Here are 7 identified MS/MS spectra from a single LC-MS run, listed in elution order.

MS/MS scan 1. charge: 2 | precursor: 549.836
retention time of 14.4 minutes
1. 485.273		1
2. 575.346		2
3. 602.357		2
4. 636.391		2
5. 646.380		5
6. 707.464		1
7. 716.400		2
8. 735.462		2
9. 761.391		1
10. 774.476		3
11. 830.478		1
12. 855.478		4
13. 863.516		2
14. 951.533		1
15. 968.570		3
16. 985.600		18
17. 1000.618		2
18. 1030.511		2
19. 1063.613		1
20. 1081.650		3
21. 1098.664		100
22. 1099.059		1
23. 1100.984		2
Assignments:
| m/z | ion |
|---|---|
| 602.357 | y5 |
| 716.400 | y6 |
| 985.600 | y8 |
| 855.478 | y7-NH3 |
| 968.570 | y8-NH3 |
| 636.391 | b5-NH3 |
| 735.462 | b6-NH3 |
| 863.516 | b7-NH3 |
| 1098.664 | parent |
Leading candidate: ILRNRVQSL
Reliability: 90%
Alternatives: none
Protein match: Integrin alpha-M (ITGAM, P11215); Position in protein: 411-419

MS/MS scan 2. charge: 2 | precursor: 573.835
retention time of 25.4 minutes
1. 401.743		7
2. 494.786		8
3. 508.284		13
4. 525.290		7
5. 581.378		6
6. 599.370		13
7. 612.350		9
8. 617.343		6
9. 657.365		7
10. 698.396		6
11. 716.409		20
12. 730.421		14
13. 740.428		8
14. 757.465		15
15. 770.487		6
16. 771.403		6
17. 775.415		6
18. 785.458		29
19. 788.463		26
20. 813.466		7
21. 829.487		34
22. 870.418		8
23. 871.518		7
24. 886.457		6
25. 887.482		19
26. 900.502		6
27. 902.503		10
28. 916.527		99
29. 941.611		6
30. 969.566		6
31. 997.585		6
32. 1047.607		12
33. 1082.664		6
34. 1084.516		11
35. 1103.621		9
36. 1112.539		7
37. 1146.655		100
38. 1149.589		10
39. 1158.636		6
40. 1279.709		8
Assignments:
| m/z | ion |
|---|---|
| 788.463 | y6 |
| 916.527 | y7 |
| 1047.607 | y8 |
| 716.409 | b6 |
| 829.487 | b7 |
| 508.284 | b8++ |
| 698.396 | b6-H2O |
| 997.585 | b8-H2O |
| 1146.655 | parent |
Leading candidate: VMKTKQIWL
Reliability: 99%
Alternatives: none
Protein match: RING finger protein 145 (RNF145, Q96MT1); Position in protein: 140-148

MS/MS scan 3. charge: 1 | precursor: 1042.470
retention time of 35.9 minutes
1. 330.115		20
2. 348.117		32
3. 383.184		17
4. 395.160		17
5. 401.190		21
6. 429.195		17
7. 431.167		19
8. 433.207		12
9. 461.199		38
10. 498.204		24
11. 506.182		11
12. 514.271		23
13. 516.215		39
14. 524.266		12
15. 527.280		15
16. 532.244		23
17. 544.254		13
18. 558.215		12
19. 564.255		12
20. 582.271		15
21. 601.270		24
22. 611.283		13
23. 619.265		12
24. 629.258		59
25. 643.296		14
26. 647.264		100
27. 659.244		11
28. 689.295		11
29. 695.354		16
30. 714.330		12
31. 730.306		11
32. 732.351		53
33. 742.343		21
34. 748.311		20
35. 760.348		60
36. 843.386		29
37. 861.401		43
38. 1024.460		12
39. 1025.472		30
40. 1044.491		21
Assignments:
| m/z | ion |
|---|---|
| 582.271 | y5 |
| 695.354 | y6 |
| 348.117 | b3 |
| 461.199 | b4 |
| 532.244 | b5 |
| 647.264 | b6 |
| 760.348 | b7 |
| 861.401 | b8 |
| 564.255 | y5-H2O |
| 629.258 | b6-H2O |
| 742.343 | b7-H2O |
| 843.386 | b8-H2O |
| 433.207 | a4 |
| 619.265 | a6 |
| 732.351 | a7 |
| 1024.460 | parent-H2O |
| 429.195 | int(EIAD) |
Leading candidate: MSEIADLTY
Reliability: 99%
Alternatives: none
Protein match: Epsin-1 (EPN1, Q9Y6I3); Position in protein: 40-48

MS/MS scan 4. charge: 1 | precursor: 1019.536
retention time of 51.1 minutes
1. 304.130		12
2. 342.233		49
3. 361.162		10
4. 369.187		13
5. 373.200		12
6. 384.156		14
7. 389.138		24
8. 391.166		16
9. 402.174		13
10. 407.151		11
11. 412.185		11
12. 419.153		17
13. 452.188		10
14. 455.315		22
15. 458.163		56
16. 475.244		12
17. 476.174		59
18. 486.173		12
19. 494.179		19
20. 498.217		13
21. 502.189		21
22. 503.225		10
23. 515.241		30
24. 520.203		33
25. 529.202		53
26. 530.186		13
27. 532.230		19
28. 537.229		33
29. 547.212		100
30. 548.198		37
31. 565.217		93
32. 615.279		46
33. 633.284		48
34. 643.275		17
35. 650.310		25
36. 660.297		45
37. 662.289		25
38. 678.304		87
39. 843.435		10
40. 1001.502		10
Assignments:
| m/z | ion |
|---|---|
| 342.233 | y3 |
| 455.315 | y4 |
| 407.151 | b3 |
| 494.179 | b4 |
| 565.217 | b5 |
| 678.304 | b6 |
| 476.174 | b4-H2O |
| 547.212 | b5-H2O |
| 548.198 | b5-NH3 |
| 660.297 | b6-H2O |
| 537.229 | a5 |
| 650.310 | a6 |
| 1001.502 | parent-H2O |
Leading candidate: EYNSALPLL
Reliability: 99%
Alternatives: none
Protein match: General transcription factor 3C polypeptide 3 (GTF3C3, Q9Y5Q9); Position in protein: 436-444

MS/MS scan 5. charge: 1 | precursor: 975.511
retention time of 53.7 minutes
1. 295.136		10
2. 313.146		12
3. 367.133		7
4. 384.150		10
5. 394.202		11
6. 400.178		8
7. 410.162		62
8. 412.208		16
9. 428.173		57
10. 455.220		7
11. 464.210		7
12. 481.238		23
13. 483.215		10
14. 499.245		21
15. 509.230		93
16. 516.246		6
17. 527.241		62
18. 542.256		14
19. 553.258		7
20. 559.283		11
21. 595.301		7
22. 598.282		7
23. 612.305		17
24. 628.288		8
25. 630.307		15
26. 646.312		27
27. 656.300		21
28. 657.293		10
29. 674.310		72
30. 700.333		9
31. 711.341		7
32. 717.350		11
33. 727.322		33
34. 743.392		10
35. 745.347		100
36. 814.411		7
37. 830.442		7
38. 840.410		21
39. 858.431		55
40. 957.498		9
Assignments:
| m/z | ion |
|---|---|
| 428.173 | b4 |
| 527.241 | b5 |
| 674.310 | b6 |
| 745.347 | b7 |
| 858.431 | b8 |
| 410.162 | b4-H2O |
| 509.230 | b5-H2O |
| 656.300 | b6-H2O |
| 400.178 | a4 |
| 499.245 | a5 |
| 646.312 | a6 |
| 717.350 | a7 |
| 830.442 | a8 |
| 957.498 | parent-H2O |
| 295.136 | int(PNT-H2O) |
| 313.146 | int(PNT) |
| 559.283 | int(PNTVF) |
| 657.293 | b6-H2O isotope |
Leading candidate: DPNTVFALV
Reliability: 99%
Alternatives: none
Protein match: Alpha-1-antiproteinase (SERPINA1, P34955); Position in protein: 199-207

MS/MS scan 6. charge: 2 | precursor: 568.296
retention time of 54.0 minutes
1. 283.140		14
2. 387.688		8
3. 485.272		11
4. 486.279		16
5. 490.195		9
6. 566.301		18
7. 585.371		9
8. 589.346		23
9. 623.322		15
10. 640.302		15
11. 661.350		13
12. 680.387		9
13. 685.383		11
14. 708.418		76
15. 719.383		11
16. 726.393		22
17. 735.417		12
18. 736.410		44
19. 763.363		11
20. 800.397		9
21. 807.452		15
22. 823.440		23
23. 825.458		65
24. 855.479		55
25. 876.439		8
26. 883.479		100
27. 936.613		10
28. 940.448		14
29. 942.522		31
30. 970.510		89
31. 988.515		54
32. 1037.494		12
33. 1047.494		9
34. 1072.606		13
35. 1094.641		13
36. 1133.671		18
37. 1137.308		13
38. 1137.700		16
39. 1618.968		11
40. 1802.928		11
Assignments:
| m/z | ion |
|---|---|
| 726.393 | y6 |
| 825.458 | y7 |
| 988.515 | y8 |
| 566.301 | b4 |
| 623.322 | b5 |
| 736.410 | b6 |
| 883.479 | b7 |
| 970.510 | b8 |
| 807.452 | y7-H2O |
| 719.383 | b6-NH3 |
| 283.140 | a2 |
| 708.418 | a6 |
| 855.479 | a7 |
| 942.522 | a8 |
Leading candidate: FYVRGLFSF
Reliability: 99%
Alternatives: none
Protein match: MAU2 chromatid cohesion factor homolog (MAU2, Q9Y6X3); Position in protein: 462-470

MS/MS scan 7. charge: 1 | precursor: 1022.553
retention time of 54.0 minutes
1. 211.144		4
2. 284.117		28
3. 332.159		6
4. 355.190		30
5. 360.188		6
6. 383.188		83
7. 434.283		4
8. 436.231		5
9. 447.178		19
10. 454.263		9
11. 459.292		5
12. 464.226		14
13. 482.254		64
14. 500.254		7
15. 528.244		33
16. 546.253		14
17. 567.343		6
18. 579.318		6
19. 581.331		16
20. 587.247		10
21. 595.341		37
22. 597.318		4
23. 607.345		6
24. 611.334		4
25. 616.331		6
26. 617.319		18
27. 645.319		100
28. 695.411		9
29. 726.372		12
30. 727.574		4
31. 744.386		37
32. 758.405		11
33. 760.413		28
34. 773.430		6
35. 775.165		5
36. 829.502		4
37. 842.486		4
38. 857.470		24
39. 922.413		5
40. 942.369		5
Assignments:
| m/z | ion |
|---|---|
| 760.413 | y7 |
| 360.188 | b3 |
| 546.253 | b5 |
| 645.319 | b6 |
| 744.386 | b7 |
| 857.470 | b8 |
| 459.292 | y4-H2O |
| 528.244 | b5-H2O |
| 726.372 | b7-H2O |
| 617.319 | a6 |
| 284.117 | int(PAD) |
| 332.159 | int(YPA) |
| 383.188 | int(PADV) |
| 447.178 | int(YPAD) |
| 482.254 | int(PADVV) |
| 595.341 | int(PADVVL) |
Leading candidate: VYPADVVLF
Reliability: 99%
Alternatives: none

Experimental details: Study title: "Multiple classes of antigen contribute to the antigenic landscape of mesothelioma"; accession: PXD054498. Sampled organism(s): Homo sapiens. The sample: material: pleural effusion cells; clinical group: epithelioid malignant pleural mesothelioma; extract: HLA class I peptides (W6/32 immunoprecipitation). No protease was added before measurement. The mass spectrometer was Bruker Daltonics timsTOF series.